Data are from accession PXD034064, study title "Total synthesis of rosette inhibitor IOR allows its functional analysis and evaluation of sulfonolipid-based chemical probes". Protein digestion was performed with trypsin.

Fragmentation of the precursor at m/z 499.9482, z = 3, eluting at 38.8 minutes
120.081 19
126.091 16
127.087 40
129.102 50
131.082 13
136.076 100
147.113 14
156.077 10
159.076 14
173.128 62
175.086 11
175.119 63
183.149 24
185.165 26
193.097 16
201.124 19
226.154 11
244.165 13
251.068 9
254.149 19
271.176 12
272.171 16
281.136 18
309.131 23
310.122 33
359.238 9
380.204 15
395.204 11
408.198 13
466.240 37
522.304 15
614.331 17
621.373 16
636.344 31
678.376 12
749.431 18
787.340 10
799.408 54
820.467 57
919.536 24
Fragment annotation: 127.087 -> b2-H2O 2+ | 136.076 -> imm. Y | 175.119 -> y1 | 254.149 -> b2-NH3 | 271.176 -> b2 | 309.131 -> int. GGGH | 359.238 -> y3 | 522.304 -> y4 | 614.331 -> y12 2+ | 621.373 -> y5 | 749.431 -> y6 | 820.467 -> y7 | 919.536 -> y8
Proposed peptide: VK[Carbamyl]GGGHVAQVYAIR
How sure: highly likely
Mods: carbamylation on K2 | Monoisotopic mass: 1496.8212 Da | Precursor mass error: +1.1 ppm | Protein match: 40S ribosomal protein S16 (PTSG_05463, F2UBA4) | Position in protein: 69-82 | Measured neutral mass: 1496.823 Da | Order taken from the database: V1-K2, G3-H6, A12-I13